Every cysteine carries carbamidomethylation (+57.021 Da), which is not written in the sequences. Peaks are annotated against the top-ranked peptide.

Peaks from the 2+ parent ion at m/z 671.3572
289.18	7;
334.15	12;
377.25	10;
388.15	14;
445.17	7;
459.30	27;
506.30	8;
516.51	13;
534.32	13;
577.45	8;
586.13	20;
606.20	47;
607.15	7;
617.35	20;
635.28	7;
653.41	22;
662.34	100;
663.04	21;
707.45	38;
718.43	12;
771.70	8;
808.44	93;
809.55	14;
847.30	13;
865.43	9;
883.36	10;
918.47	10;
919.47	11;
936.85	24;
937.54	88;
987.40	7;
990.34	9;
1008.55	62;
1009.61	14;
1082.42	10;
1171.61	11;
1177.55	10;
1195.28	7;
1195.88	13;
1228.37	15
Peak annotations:
334.15: b3
377.25: a4
388.15: y3 or b4-NH3
459.30: y4
506.30: a5
534.32: b5
577.45: y10-H2O²⁺
606.20: y5
607.15: y5+i
617.35: b6-H2O
635.28: b6
662.34: precursor-H2O²⁺
707.45: y6
718.43: b7-H2O
808.44: y7
809.55: y7+i
865.43: b8-H2O
883.36: b8
919.47: y8-H2O
937.54: y8
1008.55: y9
1009.61: y9+i
1082.42: b10
1171.61: y10
1177.55: b11-H2O
Call: IGYAETTFAQLK
Estimated confidence: 99%
Modified residues: none
Elemental formula: C62H96N14O19
Calculated monoisotopic mass: 1340.6976 Da
Error: +1.7 ppm
Matched intensity: 77%
Bonds covered: 8 of 11
From protein: L-dopachrome isomerase (M408DRAFT_332523, A0A0C2X0J3)
Position in protein: 107-118
Precursor neutral mass: 1340.700 Da
Order not shown by the fragments: I1-G2, A9-Q10, L11-K12

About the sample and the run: Organism of origin: Serendipita vermifera MAFF 305830. The study characterises how two endomycorrhizal Serendipitaceae fungi, Serendipita vermifera and Serendipita bescii, respond at the protein level to nitrogen or phosphorus starvation in vitro. Each fungus was grown in control, nitrogen-starved and phosphorus-starved conditions in biological triplicate, and the culture supernatant proteome was profiled, mostly with duplicate injections. Experimental condition: method: 2D LC-MS/MS, LTQ Orbitrap. Enzyme: trypsin. Fragment tolerance: 0.5 m/z.